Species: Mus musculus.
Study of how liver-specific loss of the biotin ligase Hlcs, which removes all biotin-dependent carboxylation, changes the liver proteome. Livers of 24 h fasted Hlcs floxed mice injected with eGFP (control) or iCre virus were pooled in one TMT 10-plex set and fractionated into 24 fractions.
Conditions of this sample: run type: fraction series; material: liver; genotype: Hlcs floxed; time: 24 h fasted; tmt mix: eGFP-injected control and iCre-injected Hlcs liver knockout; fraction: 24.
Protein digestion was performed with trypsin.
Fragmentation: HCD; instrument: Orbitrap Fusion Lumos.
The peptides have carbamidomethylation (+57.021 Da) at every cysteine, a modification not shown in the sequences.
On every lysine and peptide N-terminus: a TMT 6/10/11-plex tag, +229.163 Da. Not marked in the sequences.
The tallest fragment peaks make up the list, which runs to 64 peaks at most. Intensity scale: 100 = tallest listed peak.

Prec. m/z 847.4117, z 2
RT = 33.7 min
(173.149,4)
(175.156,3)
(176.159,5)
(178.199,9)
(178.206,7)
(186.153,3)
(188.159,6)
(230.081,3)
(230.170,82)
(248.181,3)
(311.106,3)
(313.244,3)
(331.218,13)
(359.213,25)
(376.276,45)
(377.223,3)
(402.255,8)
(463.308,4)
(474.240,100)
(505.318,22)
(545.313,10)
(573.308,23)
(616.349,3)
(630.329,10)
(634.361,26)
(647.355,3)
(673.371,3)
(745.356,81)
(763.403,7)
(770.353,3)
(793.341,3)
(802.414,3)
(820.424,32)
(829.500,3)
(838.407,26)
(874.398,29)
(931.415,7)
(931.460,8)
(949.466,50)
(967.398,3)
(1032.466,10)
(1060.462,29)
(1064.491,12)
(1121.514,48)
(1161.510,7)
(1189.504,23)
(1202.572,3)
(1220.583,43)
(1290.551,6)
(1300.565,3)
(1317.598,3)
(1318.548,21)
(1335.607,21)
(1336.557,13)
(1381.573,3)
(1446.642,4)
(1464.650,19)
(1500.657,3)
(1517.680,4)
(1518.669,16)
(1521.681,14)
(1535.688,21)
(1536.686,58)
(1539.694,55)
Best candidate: EDVGDEGEEEK
Posterior probability: 99%
Runners-up: none
Formula: C64[13C]8H114N14[15N]2O30; Precursor error: -0.4 ppm; Intensity explained: 74%; From protein: Cytoplasmic dynein 1 heavy chain 1 (Dync1h1, Q9JHU4); Residues: 84-94; Organism: Mus musculus; Measured neutral mass: 1692.809 Da; Residues whose order the peaks leave open: none
Labelled peaks:
y1	376.276
y2	505.318
y3	634.361
y4	763.403
y5	820.424
y6	949.466
y7	1064.491
y8	1121.514
y9	1220.583
y10	1335.607
b1	359.213
b2	474.240
b3	573.308
b4	630.329
b5	745.356
b6	874.398
b7	931.415
b8	1060.462
b9	1189.504
b10	1318.548
y3-H2O	616.349
y5-H2O	802.414
y6-H2O	931.460
y9-H2O	1202.572
y10-H2O	1317.598
a1	331.218
a3	545.313
a8	1032.466
a9	1161.510
a10	1290.551
precursor-H2O++	838.407
intact tag	230.170